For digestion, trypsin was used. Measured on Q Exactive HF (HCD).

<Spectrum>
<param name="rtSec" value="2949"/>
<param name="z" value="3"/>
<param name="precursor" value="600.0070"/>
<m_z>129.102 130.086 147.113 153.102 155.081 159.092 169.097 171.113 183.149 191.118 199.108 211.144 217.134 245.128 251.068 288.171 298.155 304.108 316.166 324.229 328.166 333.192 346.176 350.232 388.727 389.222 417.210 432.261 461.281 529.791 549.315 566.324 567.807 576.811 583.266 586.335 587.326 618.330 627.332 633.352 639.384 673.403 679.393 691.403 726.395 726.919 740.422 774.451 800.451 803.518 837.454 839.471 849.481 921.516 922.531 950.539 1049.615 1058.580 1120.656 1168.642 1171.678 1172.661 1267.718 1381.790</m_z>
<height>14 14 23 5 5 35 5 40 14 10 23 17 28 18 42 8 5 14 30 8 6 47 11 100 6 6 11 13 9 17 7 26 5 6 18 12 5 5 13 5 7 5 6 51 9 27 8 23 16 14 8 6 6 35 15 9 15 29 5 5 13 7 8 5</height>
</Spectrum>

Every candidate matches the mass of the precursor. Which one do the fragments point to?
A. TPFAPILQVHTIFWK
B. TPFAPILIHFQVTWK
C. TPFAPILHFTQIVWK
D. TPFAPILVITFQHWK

C.

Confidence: firm, 99%
Annotated peaks:
y1	147.113
y2	333.192
y3	432.261
y5	673.403
y6	774.451
y7	921.516
y8	1058.580
y8++	529.791
y9++	586.335
y11	1381.790
y11++	691.403
y12++	726.919
y13++	800.451
y14+++	566.324
b2	199.108
b3	346.176
b4	417.210
b11++	627.332
y1-H2O	129.102
y1-NH3	130.086
y2-NH3	316.166
y10-NH3	1267.718
b3-H2O	328.166
b11-H2O++	618.330
a2	171.113
int AP	169.097
int PI-CO	183.149
int PI	211.144
int PF-CO	217.134
int PF	245.128
int PIL	324.229
int PFAPIL	639.384
immonium W	159.092